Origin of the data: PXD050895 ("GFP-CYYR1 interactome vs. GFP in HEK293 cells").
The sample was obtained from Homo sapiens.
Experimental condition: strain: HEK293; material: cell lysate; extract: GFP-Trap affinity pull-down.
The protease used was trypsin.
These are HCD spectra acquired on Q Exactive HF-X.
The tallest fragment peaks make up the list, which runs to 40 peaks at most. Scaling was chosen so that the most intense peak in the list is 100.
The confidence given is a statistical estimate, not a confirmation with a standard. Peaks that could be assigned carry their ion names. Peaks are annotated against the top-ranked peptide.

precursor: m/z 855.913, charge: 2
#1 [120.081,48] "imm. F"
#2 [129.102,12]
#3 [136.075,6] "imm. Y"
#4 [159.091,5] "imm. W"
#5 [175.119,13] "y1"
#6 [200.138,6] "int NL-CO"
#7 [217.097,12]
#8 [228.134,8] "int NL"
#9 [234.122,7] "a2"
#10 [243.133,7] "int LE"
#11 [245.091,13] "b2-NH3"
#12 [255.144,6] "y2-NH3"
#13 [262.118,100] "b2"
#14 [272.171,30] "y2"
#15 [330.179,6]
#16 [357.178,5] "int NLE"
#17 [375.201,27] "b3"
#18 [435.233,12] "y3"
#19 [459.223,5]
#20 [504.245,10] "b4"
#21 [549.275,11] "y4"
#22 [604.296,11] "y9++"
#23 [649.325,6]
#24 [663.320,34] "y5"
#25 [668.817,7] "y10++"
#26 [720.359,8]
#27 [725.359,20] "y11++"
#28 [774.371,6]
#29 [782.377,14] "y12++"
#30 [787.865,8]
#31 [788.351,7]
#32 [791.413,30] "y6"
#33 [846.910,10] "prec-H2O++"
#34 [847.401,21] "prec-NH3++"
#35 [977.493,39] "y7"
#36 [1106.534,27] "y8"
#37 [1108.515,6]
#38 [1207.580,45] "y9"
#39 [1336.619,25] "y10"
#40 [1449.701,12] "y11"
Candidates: {"FNLETEWKNNYPR": "99%"}
PTMs: none; Calculated mass: 1709.8162 Da; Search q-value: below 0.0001; Source protein: Dynamin-like GTPase OPA1, mitochondrial (OPA1, O60313); Location: 572-584; Species: Homo sapiens